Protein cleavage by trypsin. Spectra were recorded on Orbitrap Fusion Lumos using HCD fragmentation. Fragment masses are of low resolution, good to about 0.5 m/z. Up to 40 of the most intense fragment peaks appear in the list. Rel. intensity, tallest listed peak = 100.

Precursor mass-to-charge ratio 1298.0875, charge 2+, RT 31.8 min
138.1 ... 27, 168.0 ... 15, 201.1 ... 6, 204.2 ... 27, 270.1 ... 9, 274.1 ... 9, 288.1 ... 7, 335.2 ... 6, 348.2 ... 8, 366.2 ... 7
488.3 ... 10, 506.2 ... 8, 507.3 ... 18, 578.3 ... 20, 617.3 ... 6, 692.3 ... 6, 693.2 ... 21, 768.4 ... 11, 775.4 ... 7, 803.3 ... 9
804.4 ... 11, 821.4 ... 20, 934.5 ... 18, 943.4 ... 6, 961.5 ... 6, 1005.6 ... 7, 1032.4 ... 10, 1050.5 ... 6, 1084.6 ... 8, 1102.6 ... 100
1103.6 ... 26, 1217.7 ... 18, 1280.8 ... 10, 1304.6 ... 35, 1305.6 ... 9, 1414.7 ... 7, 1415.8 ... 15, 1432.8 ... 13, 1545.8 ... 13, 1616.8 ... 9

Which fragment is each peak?
335.2 -> y_3 +TSK, 507.3 -> y_5 +GD, 578.3 -> y_6 +A, 693.2 -> y_7 +D, 821.4 -> y_8 +Q, 934.5 -> y_9 +L, 1005.6 -> y_10 +A, 1102.6 -> y_11 +P, 1217.7 -> y_12 +D, 1304.6 -> y_13 +S, 1432.8 -> y_14 +Q, 1545.8 -> y_15 +L, 1616.8 -> y_16 +A, 288.1 -> b_3 +GTE, 506.2 -> b_5 +FA, 1050.5 -> b_11, 803.3 -> y_8-H2O, 804.4 -> y_8-NH3, 1084.6 -> y_11-H2O, 1414.7 -> y_14-H2O, 270.1 -> b_3-H2O, 488.3 -> b_5-H2O, 617.3 -> b_6-H2O, 775.4 -> b_8-H2O, 961.5 -> b_10-H2O, 1032.4 -> b_11-H2O, 1103.6 -> y_11 isotope, 1305.6 -> y_13 isotope

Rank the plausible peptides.
GTEFAESADAALQSDPALQDAGDTSK
Estimated probability: 0.99
Next best: none in contention

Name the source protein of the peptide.
Glycophorin-C (Gypc, Q78HU7), residues 65 to 90.